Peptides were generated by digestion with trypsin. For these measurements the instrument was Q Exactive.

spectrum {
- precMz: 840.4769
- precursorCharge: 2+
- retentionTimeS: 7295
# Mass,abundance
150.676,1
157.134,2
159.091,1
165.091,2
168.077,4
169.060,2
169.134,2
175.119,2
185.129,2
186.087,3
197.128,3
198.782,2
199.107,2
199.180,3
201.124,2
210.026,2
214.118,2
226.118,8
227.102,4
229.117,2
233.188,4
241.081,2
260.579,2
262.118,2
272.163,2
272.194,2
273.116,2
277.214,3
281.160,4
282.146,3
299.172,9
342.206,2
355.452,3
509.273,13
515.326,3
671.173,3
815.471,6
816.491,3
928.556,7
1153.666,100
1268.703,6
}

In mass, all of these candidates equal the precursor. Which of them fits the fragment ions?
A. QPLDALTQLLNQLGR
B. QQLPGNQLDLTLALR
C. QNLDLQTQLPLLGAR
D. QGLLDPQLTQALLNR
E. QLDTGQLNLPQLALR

Choice D, QGLLDPQLTQALLNR. The b and y ion matches total 2 for A, 1 for B, 1 for C, 8 for D and 1 for E.

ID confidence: 99%
What each peak is:
175.12  y1 +R
515.33  y4 +LLN
815.47  y7 +TQA
928.56  y8 +L
1153.67  y10 +PQ
1268.70  y11 +D
186.09  b2 +QG
299.17  b3 +L
168.08  b2-H2O
169.06  b2-NH3
281.16  b3-H2O
282.15  b3-NH3
509.27  b5-H2O
157.13  int AL-CO
185.13  int AL
201.12  int LD-CO
226.12  int PQ
229.12  int LD